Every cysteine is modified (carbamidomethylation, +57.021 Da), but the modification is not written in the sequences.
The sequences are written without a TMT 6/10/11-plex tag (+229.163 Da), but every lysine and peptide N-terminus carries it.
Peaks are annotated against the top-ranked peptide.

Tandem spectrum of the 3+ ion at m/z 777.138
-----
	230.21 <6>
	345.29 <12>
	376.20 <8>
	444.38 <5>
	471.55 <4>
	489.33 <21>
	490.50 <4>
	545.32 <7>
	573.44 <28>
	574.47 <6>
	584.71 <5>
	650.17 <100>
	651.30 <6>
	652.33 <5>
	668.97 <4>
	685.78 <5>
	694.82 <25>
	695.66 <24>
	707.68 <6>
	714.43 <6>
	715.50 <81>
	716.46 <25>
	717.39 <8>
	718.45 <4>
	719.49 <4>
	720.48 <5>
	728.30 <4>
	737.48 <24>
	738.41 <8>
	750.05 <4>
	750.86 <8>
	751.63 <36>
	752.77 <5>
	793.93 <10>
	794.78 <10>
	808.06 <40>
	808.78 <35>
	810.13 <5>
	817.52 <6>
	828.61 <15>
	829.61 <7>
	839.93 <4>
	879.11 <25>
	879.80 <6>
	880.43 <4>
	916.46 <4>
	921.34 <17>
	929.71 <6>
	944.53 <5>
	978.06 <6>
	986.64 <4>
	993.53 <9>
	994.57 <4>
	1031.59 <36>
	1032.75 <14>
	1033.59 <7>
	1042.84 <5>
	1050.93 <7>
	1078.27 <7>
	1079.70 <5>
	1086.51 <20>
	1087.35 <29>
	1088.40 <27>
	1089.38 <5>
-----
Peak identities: 376.20 y1 | 489.33 y2 | 715.50 y4 | 828.61 y5 | 650.17 y7^2+ | 707.68 y8^2+ | 879.11 y11^2+ | 993.53 y13^2+ | 345.29 b1 | 444.38 b2 | 573.44 b3 | 817.52 b5 | 916.46 b6 | 1031.59 b7 | 694.82 b8^2+ | 751.63 b9^2+ | 808.06 b10^2+ | 921.34 b12^2+ | 545.32 a3 | 490.50 y2 M+1 | 574.47 b3 M+1 | 716.46 y4 M+1 | 829.61 y5 M+1 | 1032.75 b7 M+1
Putative peptide: DVEPFVDKLLPELK, 0.99
Elemental formula: C101[13C]12H184N19[15N]3O29 | Theoretical neutral mass: 2328.3913 Da | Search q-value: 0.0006 | Source protein: TOG domain-containing protein (PCAL00307_LOCUS10282, A0A7S3ZV50) | Protein's organism: Pelagomonas calceolata | Residues whose order the peaks leave open: P4-F5, P11-E12

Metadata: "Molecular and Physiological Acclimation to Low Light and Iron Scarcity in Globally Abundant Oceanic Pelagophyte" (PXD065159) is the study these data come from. Organism of origin: Pelagomonas calceolata. Conditions of this sample: strain: CCMP1756; material: cells; medium: Aquil synthetic seawater; mixed conditions: iron replete, deplete and resupply at high and low light, day and night, plus pooled reference; fraction: 4. Cleaved with trypsin. MS2 spectra: CID, acquired on LTQ Orbitrap Velos. Fragments were measured at unit resolution, so match them within 0.5 m/z.